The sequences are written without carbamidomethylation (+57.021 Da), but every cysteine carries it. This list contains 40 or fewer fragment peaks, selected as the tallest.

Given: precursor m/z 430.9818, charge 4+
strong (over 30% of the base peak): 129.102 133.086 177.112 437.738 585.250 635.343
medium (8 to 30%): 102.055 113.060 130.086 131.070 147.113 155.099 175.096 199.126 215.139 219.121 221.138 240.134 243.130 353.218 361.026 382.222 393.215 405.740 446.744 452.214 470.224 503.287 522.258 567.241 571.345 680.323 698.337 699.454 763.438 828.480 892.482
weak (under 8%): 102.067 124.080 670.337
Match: ETKEDLIEKLEM(+15.99)VK [99%]
Precursor mass error: +1.0 ppm; Intensity explained: 55%; Protein: D-lactate dehydrogenase [cytochrome] 1, mitochondrial (DLD1, P32891); Location: 68-81; Species: Saccharomyces cerevisiae; Order not fixed by the main ion series: E1-L6, M12-V13
What each peak is:
y1-H2O+	129.102
b5-H2O+	585.250
y5+	635.343
y7-H2O++	437.738
y5-CH4SO+	571.345
y8++	503.287
b4-H2O+	470.224
y6+	763.438
y6++	382.222
y7++	446.744
y4+	522.258
b6-H2O+	698.337
a1+	102.055
y1+	147.113
y7+	892.482
y7-CH4SO+	828.480
y1-NH3+	130.086
y3+	393.215

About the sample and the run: The sample comes from Saccharomyces cerevisiae. Conditions of this sample: material: mitochondria. The sample was digested using trypsin. Data were collected on Orbitrap Exploris 480.